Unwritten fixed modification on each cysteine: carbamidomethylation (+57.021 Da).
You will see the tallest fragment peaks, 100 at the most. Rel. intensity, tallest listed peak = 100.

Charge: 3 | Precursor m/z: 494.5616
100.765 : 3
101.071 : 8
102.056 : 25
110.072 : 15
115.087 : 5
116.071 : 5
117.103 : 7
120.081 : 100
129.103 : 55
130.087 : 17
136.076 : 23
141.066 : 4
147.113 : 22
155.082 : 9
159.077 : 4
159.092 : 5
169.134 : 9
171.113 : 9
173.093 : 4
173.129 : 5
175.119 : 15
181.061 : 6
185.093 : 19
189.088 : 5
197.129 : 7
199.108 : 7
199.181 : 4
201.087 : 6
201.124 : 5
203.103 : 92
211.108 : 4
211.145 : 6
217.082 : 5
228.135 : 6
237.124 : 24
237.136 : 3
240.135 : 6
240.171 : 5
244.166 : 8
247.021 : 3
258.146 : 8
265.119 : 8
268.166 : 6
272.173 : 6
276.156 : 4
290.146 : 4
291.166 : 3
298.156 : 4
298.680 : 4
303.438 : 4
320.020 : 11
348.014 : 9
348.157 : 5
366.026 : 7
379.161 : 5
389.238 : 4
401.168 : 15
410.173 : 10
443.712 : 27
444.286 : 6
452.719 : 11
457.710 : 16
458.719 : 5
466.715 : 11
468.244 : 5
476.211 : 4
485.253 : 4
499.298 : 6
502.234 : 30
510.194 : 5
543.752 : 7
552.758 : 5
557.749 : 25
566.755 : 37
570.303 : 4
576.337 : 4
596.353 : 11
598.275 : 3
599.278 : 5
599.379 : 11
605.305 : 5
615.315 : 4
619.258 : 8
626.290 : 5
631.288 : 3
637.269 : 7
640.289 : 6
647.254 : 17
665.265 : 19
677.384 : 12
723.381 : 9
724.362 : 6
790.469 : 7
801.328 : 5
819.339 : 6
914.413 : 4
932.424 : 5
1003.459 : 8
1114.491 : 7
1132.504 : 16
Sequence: ESSSHHPGIAEFPS 99%
PTMs: none
Theoretical neutral mass: 1480.6583 Da
Error: +3.2 ppm
Matched intensity: 52%
Bonds covered: 7 of 13
Protein: Fibrinogen alpha chain (FGA, P02671)
Position in protein: 559-572
Organism: Homo sapiens
Precursor neutral mass: 1480.663 Da
Termini: one end was not made by the enzyme
Stretches of unproven order: E1-S2, S3-H6, P7-G8, P13-S14
What each peak is: 102.056 (a(1)) | 110.072 (H immonium) | 120.081 (F immonium) | 155.082 (PG internal) | 171.113 (GI internal) | 173.093 (AE-CO internal) | 185.093 (y(2)-H2O) | 189.088 (a(2)) | 201.087 (AE internal) | 203.103 (y(2)) | 217.082 (b(2)) | 268.166 (PGI internal) | 348.157 (AEF internal) | 401.168 (b(8)-H2O 2+) | 410.173 (b(8) 2+) | 457.710 (b(9)-H2O 2+) | 466.715 (b(9) 2+) | 468.244 (PGIAE internal) | 502.234 (b(10) 2+) | 510.194 (b(5)-H2O) | 557.749 (b(11)-H2O 2+) | 566.755 (b(11) 2+) | 615.315 (PGIAEF internal) | 631.288 (b(12)-H2O 2+) | 637.269 (a(6)) | 640.289 (b(12) 2+) | 647.254 (b(6)-H2O) | 665.265 (b(6)) | 801.328 (b(8)-H2O) | 819.339 (b(8)) | 914.413 (b(9)-H2O) | 932.424 (b(9)) | 1003.459 (b(10)) | 1114.491 (b(11)-H2O) | 1132.504 (b(11))

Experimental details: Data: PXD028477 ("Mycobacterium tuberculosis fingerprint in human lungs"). Species in the dataset: Homo sapiens and Mycobacterium tuberculosis H37Rv. Proof-of-concept study testing whether pulmonary tuberculosis can be diagnosed from exhaled breath condensate (EBC) by detecting Mycobacterium tuberculosis lipids, lipoarabinomannan and proteins. Label-free proteomics compared individual EBCs from smear-positive adult TB patients and culture- or smear-positive children with healthy adults, healthy children and adults with bacterial pneumonia, and followed some children during anti-TB treatment. The peptides result from digestion with trypsin. Which instrument? Q Exactive HF-X.